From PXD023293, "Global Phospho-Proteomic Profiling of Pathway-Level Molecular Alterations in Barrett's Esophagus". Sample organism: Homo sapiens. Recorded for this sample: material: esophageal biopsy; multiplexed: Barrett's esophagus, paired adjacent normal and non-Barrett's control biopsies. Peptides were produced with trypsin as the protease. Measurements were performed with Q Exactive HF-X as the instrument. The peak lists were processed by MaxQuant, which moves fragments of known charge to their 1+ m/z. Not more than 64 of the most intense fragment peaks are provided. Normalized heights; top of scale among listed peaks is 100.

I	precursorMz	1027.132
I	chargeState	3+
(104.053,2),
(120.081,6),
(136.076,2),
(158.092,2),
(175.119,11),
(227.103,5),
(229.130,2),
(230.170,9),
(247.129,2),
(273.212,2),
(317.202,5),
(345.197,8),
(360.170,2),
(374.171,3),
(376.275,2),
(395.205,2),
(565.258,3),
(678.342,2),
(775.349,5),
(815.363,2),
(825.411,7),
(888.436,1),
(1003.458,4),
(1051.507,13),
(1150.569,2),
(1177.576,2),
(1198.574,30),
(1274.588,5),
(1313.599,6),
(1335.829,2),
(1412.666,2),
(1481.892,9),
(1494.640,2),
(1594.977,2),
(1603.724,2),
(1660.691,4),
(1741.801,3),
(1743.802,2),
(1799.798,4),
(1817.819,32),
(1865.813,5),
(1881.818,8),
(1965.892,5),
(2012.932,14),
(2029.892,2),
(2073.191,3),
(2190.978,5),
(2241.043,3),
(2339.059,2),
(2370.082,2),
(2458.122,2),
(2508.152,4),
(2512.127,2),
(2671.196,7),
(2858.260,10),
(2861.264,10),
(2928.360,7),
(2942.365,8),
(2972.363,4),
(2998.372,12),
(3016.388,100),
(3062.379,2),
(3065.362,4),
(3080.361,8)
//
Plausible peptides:
- (+229.16)-DM(+15.99)MSEIDRDGNGTVDFPEFLGMMAR 50%
- (+229.16)-DMM(+15.99)SEIDRDGNGTVDFPEFLGMMAR 50%
Protein: Calmodulin-like protein 3 (CALML3, P27482)
Protein's organism: Homo sapiens
Neutral mass: 3078.374 Da
Peak annotations, taking the likeliest candidate:
immonium M 104.053
immonium F 120.081
y1-NH3 158.092
y1 175.119
y2-NH3 229.130
whole tag 230.170
a1 317.202
b1 345.197
y3-NH3 360.170
int FPE 374.171
y5 565.258
y6 678.342
b5-CH4SO 775.349
y7 825.411
b6-CH4SO 888.436
b7-CH4SO 1003.458
y9 1051.507
y10 1198.574
b9-CH4SO 1274.588
y11 1313.599
y12 1412.666
b13-CH4SO 1603.724
y16 1741.801
b15-CH4SO 1817.819
b15 1881.818
y18 2012.932
b18-CH4SO 2190.978
y20 2241.043
y21 2370.082
b21-CH4SO 2508.152
y24-CH4SO 2671.196